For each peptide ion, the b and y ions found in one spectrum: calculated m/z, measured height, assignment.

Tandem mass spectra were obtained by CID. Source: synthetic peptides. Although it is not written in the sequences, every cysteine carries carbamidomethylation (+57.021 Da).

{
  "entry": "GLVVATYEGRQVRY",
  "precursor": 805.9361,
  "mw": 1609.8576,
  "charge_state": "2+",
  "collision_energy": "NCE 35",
  "mz_array": [270.18, 523.79, 565.31, 621.81, 671.35, 715.40, 778.43, 890.46, 1046.56, 1174.62, 1273.69],
  "intensity_array": [0.33, 0.11, 0.33, 0.11, 0.22, 1.00, 0.56, 0.67, 0.33, 0.11, 0.33],
  "ion": ["b3", "b10^2", "y4", "y10^2", "y11^2", "b13^2", "y6", "b9", "b10", "b11", "b12"]
}

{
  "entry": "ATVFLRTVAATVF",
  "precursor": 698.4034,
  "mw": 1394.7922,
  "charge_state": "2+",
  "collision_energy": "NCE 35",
  "mz_array": [265.15, 366.20, 437.24, 480.29, 508.28, 515.81, 562.83, 566.33, 607.34, 615.86, 662.88, 688.41, 888.53, 959.57, 1030.60, 1131.65],
  "intensity_array": [0.04, 0.04, 0.04, 0.01, 0.03, 0.02, 0.02, 0.11, 1.00, 0.18, 0.05, 0.04, 0.09, 0.11, 0.16, 0.09],
  "ion": ["y2", "y3", "y4", "b9^2", "y5", "b10^2", "y10^2", "b11^2", "y6", "b12^2", "y12^2", "b6", "b8", "b9", "b10", "b11"]
}

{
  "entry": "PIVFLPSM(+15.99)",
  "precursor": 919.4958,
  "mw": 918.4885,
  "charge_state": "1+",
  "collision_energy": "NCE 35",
  "mz_array": [310.21, 350.14, 457.28, 463.22, 570.36, 610.29, 667.42, 709.36, 754.45],
  "intensity_array": [0.11, 0.52, 0.35, 0.17, 1.00, 0.12, 0.07, 0.04, 0.10],
  "ion": ["b3", "y3", "b4", "y4", "b5", "y5", "b6", "y6", "b7"]
}

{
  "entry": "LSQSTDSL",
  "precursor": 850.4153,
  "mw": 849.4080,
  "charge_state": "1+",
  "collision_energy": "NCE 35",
  "mz_array": [329.18, 334.16, 416.21, 435.21, 517.26, 522.24, 632.29, 650.30, 719.32, 737.33],
  "intensity_array": [0.07, 0.01, 0.12, 0.03, 0.12, 0.22, 1.00, 0.41, 0.86, 0.11],
  "ion": ["b3", "y3", "b4", "y4", "b5", "y5", "b6", "y6", "b7", "y7"]
}

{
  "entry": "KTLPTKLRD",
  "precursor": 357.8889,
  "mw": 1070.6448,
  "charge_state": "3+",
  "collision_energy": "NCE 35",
  "mz_array": [202.12, 266.17, 290.15, 343.23, 365.22, 403.23, 421.76, 472.28, 531.32, 541.33, 632.37, 729.43],
  "intensity_array": [0.01, 0.05, 0.03, 0.01, 0.47, 0.31, 0.23, 1.00, 0.08, 0.01, 0.02, 0.10],
  "ion": ["y3^2", "y4^2", "y2", "b3", "y6^2", "y3", "y7^2", "y8^2", "y4", "b5", "y5", "y6"]
}